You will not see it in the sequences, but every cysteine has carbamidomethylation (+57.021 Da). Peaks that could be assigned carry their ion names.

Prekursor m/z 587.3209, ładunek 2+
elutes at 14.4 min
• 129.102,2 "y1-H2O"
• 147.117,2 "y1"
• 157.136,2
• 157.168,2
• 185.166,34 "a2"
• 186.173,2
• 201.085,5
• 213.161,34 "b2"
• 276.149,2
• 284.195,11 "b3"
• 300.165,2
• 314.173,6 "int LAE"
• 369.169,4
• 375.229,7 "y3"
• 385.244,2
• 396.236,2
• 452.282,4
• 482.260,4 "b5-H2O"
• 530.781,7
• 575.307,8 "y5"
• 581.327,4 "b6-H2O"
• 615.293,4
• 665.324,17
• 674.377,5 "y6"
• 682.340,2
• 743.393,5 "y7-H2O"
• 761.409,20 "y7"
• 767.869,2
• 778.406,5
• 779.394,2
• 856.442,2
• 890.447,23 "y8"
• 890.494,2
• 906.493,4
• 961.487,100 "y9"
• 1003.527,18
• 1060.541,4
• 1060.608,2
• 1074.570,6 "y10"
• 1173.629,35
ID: VLAESVAEVEK (99%)
Calculated monoisotopic mass: 1172.6289 Da
Precursor mass error: -1.4 ppm
Backbone bonds with an ion: 8 of 10
Measured neutral mass: 1172.627 Da
Order not fixed by the main ion series: A7-E8, V9-E10

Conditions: Cells lysed, protein cleaned on 1D SDS-PAGE gel, trypsin digestion; nanoLC C18, 45 min gradient, TripleTOF 6600plus in SWATH mode, spectral library from gel slices. Recorded for this sample: organism: Schwanniomyces etchellsii; strain: CECT 11406; material: yeast cells. Proteins were cut into peptides with trypsin. Instrument of acquisition: TripleTOF 6600+.